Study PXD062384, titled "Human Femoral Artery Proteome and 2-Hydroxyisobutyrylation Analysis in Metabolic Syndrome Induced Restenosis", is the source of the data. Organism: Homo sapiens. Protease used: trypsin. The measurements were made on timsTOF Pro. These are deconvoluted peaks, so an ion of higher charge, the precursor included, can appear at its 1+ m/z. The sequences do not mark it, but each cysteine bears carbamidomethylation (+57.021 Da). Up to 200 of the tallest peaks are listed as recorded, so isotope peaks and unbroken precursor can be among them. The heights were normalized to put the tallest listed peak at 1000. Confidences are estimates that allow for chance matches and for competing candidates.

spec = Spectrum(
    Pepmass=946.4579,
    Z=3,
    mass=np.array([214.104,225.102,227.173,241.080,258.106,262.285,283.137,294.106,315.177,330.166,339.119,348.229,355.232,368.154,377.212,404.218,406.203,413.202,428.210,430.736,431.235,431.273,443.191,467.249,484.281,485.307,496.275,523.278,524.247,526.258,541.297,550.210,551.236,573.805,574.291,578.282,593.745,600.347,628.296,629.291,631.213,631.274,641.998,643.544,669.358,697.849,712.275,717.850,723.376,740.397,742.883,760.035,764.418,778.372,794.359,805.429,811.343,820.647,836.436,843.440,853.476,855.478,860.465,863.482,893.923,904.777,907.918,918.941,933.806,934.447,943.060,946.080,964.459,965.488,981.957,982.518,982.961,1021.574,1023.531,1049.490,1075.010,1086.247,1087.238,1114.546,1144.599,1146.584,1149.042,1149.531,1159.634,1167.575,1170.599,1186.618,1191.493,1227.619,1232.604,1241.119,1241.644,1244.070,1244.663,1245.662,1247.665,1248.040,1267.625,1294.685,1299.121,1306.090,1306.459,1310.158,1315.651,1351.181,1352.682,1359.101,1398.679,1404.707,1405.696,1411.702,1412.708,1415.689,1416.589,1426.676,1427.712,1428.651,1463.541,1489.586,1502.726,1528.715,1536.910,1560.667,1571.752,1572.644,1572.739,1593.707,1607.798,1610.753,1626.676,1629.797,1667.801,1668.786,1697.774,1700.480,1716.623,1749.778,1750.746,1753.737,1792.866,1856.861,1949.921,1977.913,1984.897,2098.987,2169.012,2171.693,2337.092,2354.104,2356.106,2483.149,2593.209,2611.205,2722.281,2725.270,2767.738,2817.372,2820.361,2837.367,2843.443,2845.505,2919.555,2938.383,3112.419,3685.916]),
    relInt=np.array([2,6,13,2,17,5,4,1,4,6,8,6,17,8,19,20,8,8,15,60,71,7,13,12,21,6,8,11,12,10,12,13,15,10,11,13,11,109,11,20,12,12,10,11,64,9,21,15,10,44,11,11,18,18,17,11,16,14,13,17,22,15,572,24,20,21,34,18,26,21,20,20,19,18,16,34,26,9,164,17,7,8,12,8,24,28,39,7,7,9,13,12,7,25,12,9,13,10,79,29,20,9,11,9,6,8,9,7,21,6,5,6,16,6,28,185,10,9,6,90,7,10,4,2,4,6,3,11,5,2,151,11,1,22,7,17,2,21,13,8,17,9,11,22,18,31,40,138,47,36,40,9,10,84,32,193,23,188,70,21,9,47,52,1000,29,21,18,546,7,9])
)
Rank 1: LLQEGQALEYVCPSGFYPYPVQTR with a sodium ion in place of a proton (+21.982 Da) (unlocalised)
Reliability: 0.90
Neutral mass: 2836.352 Da
Annotated peaks:
| m/z | ion |
|---|---|
| 227.173 | b2 |
| 355.232 | b3 |
| 430.736 | y7++ |
| 443.191 | int. QEGQ |
| 467.249 | b4-NH3 |
| 484.281 | b4 |
| 541.297 | b5 |
| 600.347 | y5 |
| 669.358 | b6 |
| 697.849 | y12-NH3++ |
| 723.376 | b7-NH3 |
| 740.397 | b7 |
| 843.440 | y7-NH3 |
| 853.476 | b8 |
| 860.465 | y7 |
| 1023.531 | y8 |
| 1049.490 | y17++ |
| 1149.042 | y19++ |
| 1167.575 | b10 |
| 1170.599 | y9 |
| 1227.619 | y10 |
| 1306.090 | y22++ |
| 1398.679 | a12 |
| 1411.702 | y12 |
| 1412.708 | y12 13C |
| 1426.676 | b12 |
| 1571.752 | y13 |
| 1593.707 | b14-NH3 |
| 1610.753 | b14 |
| 1949.921 | a17 |
| 1977.913 | b17 |
| 1984.897 | y16 |
| 2169.012 | y18 |
| 2337.092 | y20-NH3 |
| 2354.104 | y20 |
| 2483.149 | y21 |
| 2593.209 | y22-H2O |
| 2611.205 | y22 |
| 2837.367 | p |